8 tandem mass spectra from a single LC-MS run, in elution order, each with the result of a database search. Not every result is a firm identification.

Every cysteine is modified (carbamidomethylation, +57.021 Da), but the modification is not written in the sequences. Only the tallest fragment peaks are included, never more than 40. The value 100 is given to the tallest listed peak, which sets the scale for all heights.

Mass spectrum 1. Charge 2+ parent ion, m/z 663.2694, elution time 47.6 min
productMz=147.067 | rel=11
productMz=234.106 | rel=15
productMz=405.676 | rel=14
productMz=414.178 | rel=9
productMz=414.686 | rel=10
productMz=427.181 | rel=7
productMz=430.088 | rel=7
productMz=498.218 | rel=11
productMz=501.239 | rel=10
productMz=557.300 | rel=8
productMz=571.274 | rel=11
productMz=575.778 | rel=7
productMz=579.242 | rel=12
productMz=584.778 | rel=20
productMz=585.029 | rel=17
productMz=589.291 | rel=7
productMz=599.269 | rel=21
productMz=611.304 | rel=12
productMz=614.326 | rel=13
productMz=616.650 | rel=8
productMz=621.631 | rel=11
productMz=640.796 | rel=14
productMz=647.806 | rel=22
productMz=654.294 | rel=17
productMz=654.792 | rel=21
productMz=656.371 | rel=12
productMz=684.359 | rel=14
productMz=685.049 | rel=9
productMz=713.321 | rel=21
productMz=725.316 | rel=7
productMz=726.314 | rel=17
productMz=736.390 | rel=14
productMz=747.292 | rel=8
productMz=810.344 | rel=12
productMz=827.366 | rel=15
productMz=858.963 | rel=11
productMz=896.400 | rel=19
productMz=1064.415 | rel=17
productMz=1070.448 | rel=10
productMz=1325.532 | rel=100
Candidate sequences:
#1 FNSTEFTGGESQ and a sodium ion in place of a proton (+21.982 Da), position not fixed by the fragments (prob. 40%)
Labelled peaks:
234.106: y2
579.242: b5
726.314: b6
747.292: y7
810.344: b7-NH3
827.366: b7
1064.415: y10
1325.532: parent

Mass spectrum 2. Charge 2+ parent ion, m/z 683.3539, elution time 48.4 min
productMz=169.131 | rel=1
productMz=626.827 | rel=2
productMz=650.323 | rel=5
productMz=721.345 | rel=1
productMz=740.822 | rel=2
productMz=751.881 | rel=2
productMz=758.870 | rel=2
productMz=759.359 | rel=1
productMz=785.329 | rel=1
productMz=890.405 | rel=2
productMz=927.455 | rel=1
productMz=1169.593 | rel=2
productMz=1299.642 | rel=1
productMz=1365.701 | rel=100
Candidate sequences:
#1 PVELDHDAAISAK (prob. 60%)
Labelled peaks:
169.131: a2
927.455: y9
1169.593: y11
1365.701: parent

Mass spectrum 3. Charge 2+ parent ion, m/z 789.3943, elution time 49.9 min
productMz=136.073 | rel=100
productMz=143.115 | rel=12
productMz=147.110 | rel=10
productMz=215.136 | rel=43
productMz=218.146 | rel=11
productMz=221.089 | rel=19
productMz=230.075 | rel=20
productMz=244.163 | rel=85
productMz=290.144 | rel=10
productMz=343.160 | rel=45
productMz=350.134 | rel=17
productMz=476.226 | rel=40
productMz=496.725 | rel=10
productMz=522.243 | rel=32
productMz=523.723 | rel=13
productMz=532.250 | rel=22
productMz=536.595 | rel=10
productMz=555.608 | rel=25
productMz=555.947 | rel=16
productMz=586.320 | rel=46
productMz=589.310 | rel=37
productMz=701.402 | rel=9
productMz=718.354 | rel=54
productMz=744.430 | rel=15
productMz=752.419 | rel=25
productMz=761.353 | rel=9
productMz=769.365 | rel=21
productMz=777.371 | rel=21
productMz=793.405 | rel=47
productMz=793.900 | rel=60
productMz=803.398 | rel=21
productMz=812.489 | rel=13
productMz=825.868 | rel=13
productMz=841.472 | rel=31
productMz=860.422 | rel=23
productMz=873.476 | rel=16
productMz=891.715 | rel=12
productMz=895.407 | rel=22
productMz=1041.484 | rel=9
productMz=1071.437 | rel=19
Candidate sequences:
#1 PNENIHEIGDQIAK (prob. 40%)
Labelled peaks:
147.110: y1
218.146: y2
744.430: y7
873.476: y8

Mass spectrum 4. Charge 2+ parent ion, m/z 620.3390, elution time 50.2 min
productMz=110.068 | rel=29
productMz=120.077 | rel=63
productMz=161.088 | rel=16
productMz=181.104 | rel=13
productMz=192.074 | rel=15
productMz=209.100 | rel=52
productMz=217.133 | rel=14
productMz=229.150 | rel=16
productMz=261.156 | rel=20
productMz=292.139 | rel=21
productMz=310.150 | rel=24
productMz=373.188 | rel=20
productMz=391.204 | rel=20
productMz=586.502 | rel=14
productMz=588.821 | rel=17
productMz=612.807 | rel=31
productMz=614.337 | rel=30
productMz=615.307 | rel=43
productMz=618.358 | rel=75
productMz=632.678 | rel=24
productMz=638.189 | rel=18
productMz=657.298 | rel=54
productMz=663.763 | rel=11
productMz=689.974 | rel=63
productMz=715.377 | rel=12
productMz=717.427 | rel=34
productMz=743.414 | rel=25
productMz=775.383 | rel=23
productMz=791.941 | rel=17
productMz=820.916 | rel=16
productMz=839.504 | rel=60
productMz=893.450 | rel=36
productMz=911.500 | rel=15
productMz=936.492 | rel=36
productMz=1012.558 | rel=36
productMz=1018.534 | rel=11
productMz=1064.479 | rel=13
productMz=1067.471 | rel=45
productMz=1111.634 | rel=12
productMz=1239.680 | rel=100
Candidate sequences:
#1 QVTGHVGSVTVR (prob. 80%)
Labelled peaks:
618.358: y6
717.427: y7
911.500: y9
1012.558: y10
1111.634: y11
1239.680: parent

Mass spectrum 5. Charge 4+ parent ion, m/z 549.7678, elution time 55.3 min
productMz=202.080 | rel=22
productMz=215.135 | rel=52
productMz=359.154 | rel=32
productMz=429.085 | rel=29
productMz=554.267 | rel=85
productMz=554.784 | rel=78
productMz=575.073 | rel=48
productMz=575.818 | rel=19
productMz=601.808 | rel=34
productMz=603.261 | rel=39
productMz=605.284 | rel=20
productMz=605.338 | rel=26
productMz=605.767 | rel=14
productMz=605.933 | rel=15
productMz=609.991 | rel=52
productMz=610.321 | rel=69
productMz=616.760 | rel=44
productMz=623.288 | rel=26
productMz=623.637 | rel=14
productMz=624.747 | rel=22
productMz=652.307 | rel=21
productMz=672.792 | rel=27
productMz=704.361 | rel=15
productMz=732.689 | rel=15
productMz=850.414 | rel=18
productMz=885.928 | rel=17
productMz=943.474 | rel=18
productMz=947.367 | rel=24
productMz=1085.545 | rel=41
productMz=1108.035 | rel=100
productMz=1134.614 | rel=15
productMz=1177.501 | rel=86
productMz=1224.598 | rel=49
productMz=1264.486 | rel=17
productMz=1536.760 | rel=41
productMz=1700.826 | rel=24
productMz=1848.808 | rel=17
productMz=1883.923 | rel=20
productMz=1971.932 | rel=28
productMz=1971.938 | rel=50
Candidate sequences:
#1 ELS[Dehydrated]NAYSNIHPFHVDVTDR (prob. 20%)
#2 E[Dehydrated]LSNAYSNIHPFHVDVTDR (prob. 15%)
Too few site-determining ions to place the modification firmly.
Labelled peaks (first sequence):
215.135: a2
605.284: y5
704.361: y6
732.689: parent^3
850.414: y14^2
885.928: y15^2
1085.545: y9
1536.760: y13

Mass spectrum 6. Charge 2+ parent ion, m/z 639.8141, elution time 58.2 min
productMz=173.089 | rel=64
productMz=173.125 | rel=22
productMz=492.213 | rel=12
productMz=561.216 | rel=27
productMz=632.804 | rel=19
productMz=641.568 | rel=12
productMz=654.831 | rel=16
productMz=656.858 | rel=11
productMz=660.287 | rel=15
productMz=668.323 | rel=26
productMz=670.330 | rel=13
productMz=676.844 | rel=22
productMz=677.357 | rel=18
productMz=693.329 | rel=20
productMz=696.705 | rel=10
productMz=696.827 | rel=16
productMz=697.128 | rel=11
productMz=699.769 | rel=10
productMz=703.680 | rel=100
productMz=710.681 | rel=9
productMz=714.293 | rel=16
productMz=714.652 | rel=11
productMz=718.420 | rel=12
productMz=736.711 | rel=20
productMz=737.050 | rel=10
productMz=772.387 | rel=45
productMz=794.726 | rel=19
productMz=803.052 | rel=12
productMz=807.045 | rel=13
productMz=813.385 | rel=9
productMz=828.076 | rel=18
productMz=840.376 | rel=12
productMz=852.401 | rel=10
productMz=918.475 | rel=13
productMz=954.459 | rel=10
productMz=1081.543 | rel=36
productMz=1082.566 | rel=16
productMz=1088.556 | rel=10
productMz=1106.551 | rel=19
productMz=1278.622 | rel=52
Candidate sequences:
#1 GITTFVVDSDAPG (prob. 70%)
Labelled peaks:
173.089: y2
561.216: y6
660.287: y7
718.420: b7
1106.551: b11
1278.622: parent

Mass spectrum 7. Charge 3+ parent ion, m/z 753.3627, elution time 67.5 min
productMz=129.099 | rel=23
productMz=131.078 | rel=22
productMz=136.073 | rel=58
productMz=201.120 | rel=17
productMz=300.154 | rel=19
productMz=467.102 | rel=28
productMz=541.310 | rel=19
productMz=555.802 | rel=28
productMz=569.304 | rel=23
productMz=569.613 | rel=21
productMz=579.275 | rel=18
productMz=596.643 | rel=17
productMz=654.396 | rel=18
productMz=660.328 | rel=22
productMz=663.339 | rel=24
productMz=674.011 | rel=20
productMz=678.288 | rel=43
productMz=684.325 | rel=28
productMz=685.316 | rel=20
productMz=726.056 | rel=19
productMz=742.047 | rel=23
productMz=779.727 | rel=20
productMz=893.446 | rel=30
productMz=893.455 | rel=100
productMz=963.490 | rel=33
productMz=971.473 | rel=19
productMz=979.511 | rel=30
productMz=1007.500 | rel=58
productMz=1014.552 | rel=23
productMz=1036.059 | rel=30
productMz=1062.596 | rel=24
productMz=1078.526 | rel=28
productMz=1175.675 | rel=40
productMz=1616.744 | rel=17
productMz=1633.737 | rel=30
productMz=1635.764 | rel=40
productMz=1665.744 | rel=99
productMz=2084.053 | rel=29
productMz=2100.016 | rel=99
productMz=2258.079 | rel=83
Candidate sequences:
#1 SASAGLDTVVLQANPNYWVSK with a calcium ion in place of two protons (+37.947 Da); the site is not settled (prob. 40%)
Labelled peaks:
136.073: imm. Y
893.455: y7
971.473: y17^2
1007.500: y8
1078.526: y9
2100.016: y19
2258.079: parent

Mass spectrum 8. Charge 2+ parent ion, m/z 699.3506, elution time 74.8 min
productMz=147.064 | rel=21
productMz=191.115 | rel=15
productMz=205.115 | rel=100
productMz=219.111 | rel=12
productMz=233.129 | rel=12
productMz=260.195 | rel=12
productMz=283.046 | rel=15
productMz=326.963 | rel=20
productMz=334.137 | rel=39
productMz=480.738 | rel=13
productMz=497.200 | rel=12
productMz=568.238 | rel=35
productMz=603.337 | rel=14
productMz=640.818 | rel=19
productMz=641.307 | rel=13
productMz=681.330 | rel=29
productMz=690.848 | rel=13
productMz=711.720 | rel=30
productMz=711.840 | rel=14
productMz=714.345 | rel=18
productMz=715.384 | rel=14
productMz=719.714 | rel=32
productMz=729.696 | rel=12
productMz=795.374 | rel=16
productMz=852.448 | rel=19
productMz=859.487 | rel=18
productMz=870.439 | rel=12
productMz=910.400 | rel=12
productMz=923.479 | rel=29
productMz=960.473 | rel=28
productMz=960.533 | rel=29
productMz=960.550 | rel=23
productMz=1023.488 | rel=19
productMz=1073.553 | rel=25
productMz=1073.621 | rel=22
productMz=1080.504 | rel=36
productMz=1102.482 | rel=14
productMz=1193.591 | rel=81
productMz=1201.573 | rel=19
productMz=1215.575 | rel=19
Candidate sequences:
#1 AFDYALNDIGISV (prob. 99%)
Calculated mass: 1396.6874 Da
Precursor mass error: -0.6 ppm
Bonds covered: 10 of 12
Order not fixed by the main ion series: A1-F2, S12-V13
Labelled peaks:
191.115: a2
205.115: y2
219.111: b2
334.137: b3
497.200: b4
568.238: b5
603.337: y6
681.330: b6
690.848: parent-NH3^2
795.374: b7
910.400: b8
1023.488: b9
1080.504: b10
1193.591: b11

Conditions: The material is from Cuniculiplasma divulgatum. Sample details: strain: S5 (JCM 30642T); material: cells; medium: modified DSMZ medium 88. Cleaved with trypsin.